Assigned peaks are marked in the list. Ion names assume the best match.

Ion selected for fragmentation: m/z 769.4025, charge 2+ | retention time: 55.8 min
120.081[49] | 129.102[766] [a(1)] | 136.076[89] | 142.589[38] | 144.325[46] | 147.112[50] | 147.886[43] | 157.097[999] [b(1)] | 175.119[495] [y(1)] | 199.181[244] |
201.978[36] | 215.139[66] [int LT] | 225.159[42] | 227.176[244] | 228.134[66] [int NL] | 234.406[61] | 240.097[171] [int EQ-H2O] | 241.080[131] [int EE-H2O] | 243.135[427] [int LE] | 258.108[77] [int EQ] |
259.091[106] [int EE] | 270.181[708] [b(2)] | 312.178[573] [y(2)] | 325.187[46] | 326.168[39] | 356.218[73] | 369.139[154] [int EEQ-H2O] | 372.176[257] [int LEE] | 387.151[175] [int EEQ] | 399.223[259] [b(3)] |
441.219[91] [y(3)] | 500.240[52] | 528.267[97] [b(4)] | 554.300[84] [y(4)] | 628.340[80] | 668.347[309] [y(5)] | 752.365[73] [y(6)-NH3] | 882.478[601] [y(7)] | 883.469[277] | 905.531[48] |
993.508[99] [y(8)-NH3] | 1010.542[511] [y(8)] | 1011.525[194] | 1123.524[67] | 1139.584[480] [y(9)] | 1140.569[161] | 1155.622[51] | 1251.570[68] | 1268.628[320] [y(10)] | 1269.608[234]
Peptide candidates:
1) [Carbamyl]-LLEEQLTNLEHR (99%)
Molecular formula: C65H108N20O23 | Calculated mass: 1536.7896 Da | Mass error: +0.5 ppm | Intensity explained: 78% | Backbone bonds with an ion: 10 of 11 | Organism: Homo sapiens

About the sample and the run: Source organism: Homo sapiens. Sample conditions: material: lung tissue; clinical group: lung squamous cell carcinoma tumor; method: label-free LC-MS/MS, Q Exactive, basic reversed-phase fractionation; fraction: bRPLC fraction 02. Digestion of the proteins employed trypsin. Fragmentation type: HCD.